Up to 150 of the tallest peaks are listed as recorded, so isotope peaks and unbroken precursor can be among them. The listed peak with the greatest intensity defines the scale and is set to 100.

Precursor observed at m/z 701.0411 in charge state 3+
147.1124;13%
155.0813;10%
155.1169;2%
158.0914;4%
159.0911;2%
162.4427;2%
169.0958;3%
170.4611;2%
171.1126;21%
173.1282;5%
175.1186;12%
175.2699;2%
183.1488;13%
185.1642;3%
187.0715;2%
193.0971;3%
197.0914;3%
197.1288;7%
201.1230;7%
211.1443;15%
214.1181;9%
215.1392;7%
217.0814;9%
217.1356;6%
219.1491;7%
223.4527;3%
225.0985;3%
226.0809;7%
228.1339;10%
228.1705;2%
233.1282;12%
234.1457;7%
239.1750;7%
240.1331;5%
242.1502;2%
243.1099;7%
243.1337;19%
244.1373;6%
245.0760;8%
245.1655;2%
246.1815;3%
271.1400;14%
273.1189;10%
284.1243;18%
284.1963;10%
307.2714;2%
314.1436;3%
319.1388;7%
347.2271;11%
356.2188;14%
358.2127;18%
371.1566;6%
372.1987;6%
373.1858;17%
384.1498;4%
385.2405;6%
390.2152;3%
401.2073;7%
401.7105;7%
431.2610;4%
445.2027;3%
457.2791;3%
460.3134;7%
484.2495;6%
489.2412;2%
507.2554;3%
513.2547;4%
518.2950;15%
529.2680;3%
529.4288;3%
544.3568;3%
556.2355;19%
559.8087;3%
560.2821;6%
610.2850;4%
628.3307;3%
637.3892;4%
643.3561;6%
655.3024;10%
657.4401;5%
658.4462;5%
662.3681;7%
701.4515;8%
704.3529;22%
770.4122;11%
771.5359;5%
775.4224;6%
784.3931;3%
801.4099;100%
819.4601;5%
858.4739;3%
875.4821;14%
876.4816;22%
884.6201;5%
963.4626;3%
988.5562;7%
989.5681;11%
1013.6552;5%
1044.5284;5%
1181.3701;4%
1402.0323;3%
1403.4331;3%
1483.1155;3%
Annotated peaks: 147.1124 y1, 197.0914 b2-NH3, 214.1181 b2, 228.1705 y2-H2O, 246.1815 y2, 271.1400 b3, 273.1189 int SGQ, 284.1243 int PGE, 314.1436 int QNA, 319.1388 int NGF, 358.2127 int FPI, 371.1566 int PGES, 401.2073 y8++, 401.7105 y8++ 13C, 431.2610 y4, 457.2791 int PIFV, 518.2950 y5, 556.2355 int PGESGQ, 704.3529 y7, 775.4224 b7, 784.3931 y8-NH3, 801.4099 y8
Assignment: VNGFPIFVQNALPGESGQVK 0.90
Precursor error: +0.5 ppm | Explained intensity: 36% | Backbone bonds with an ion: 9 of 19 | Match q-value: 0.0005 | Observed mass: 2100.101 Da | Residues whose order the peaks leave open: V1-N2, F4-F7, V8-L12, G14-E15, G17-Q18

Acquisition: Biological source: Priestia megaterium NBRC 15308 = ATCC 14581. For digestion, trypsin was used. The spectra were recorded on Q Exactive.